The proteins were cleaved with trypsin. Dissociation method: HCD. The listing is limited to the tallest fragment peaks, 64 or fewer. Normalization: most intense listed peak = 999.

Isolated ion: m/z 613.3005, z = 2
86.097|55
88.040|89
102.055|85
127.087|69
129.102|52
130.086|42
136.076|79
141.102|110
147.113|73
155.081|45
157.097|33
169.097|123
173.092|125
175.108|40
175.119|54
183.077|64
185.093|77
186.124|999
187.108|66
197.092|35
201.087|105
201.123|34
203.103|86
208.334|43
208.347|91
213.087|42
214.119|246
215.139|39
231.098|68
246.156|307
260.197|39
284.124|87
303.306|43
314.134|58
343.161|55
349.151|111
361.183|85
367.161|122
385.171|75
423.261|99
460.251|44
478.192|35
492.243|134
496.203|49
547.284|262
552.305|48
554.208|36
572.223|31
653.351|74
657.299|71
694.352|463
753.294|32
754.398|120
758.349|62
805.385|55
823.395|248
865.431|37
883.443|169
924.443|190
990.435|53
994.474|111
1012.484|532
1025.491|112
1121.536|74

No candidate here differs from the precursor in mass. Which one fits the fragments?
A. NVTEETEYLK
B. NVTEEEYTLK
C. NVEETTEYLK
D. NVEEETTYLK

C. Looking at matched b and y ions, we get 7 for A, 5 for B, 10 for C and 8 for D.

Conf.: 99%
Peak labels:
imm. L/I: 86.097
imm. E: 102.055
y1-H2O: 129.102
y1-NH3: 130.086
imm. Y: 136.076
y1: 147.113
internal TT-CO: 175.108
internal TT-H2O: 185.093
a2: 186.124
b2-NH3: 197.092
internal TT: 203.103
internal ET-H2O: 213.087
b2: 214.119
internal ET: 231.098
y2: 260.197
b3: 343.161
y3: 423.261
y4: 552.305
y5: 653.351
y6: 754.398
y7-H2O: 865.431
y7: 883.443
y8-H2O: 994.474
y8: 1012.484
Likely co-fragmented peptide: EATTEFSVDAR, charge 2, m/z 613.29; its peaks: y1 175.119, b2 201.087, y2 246.156, y3 361.183, y4 460.251, y5 547.284, y6 694.352, y7 823.395, y8 924.443, y9 1025.491